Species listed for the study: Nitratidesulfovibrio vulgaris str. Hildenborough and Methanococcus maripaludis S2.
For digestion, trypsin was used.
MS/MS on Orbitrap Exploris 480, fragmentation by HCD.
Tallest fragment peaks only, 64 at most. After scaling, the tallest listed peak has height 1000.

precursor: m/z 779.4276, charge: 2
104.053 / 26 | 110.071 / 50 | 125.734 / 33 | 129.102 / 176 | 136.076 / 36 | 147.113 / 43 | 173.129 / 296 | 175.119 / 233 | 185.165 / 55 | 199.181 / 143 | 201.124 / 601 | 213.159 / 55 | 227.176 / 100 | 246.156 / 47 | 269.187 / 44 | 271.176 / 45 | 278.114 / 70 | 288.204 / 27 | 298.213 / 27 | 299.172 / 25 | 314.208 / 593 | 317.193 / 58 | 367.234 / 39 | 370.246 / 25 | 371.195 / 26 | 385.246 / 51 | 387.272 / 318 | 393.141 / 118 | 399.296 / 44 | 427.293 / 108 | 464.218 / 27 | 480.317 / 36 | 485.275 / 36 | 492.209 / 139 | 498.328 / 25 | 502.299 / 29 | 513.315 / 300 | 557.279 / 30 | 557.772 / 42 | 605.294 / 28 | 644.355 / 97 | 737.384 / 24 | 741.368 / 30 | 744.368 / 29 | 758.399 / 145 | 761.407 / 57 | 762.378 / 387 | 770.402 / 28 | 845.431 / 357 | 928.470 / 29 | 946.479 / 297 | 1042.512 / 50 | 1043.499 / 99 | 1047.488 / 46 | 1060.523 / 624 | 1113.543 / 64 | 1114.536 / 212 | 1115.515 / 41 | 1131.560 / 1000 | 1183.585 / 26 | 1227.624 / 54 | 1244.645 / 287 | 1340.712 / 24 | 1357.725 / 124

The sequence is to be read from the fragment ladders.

Neutral precursor mass: 1556.841 Da, from m/z 779.4276 at charge 2+.

y series read C-terminus first; origin at water plus a proton (19.018):
y1 175.119: +156.101 = R
y2 246.156: +71.037 = A
y3 317.193: +71.037 = A
y5 513.315: +196.122 = maybe P + V; order not shown
y6 644.355: +131.040 = M
y7 758.399: +114.044 = N
y8 845.431: +87.032 = S
y9 946.479: +101.048 = T
y10 1060.523: +114.044 = N
y11 1131.560: +71.037 = A
y12 1244.645: +113.085 = L/I
y13 1357.725: +113.080 = L/I
Delta mass, final y ion to intact peptide (MH+): 200.12 = maybe L/I + S, or T + V; order not shown

Stepping through the b ions from the N-terminus, beginning from a proton (1.007):
b2 201.124: +200.117 = maybe L/I + S, or T + V; order not shown
b3 314.208: +113.084 = L/I
b4 427.293: +113.085 = L/I
b5 498.328: +71.035 = A

From these steps alone: [200.117 Da]LLANTSNM[196.122 Da]AAR. Leu and Ile weigh the same, so both are written L.

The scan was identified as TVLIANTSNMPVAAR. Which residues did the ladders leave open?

The gap of 200.117 is TV, calculated 200.116.
The gap of 196.122 is PV, calculated 196.121.
The peptide's calculated mass is 1556.834 Da.

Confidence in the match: 0.99
Peak labels:
| m/z | ion |
|---|---|
| 104.053 | imm(M) |
| 173.129 | a2 |
| 175.119 | y1 |
| 185.165 | int. VL-CO |
| 199.181 | int. LI-CO |
| 201.124 | b2 |
| 213.159 | int. VL |
| 227.176 | int. LI |
| 246.156 | y2 |
| 298.213 | int. LIA |
| 299.172 | int. IAN |
| 314.208 | b3 |
| 317.193 | y3 |
| 399.296 | a4 |
| 427.293 | b4 |
| 480.317 | b5-H2O |
| 498.328 | b5 |
| 513.315 | y5 |
| 557.279 | y11-H2O^2 |
| 557.772 | y11-NH3^2 |
| 644.355 | y6 |
| 741.368 | y7-NH3 |
| 758.399 | y7 |
| 845.431 | y8 |
| 928.470 | y9-H2O |
| 946.479 | y9 |
| 1042.512 | y10-H2O |
| 1043.499 | y10-NH3 |
| 1060.523 | y10 |
| 1113.543 | y11-H2O |
| 1114.536 | y11-NH3 |
| 1131.560 | y11 |
| 1227.624 | y12-NH3 |
| 1244.645 | y12 |
| 1340.712 | y13-NH3 |
| 1357.725 | y13 |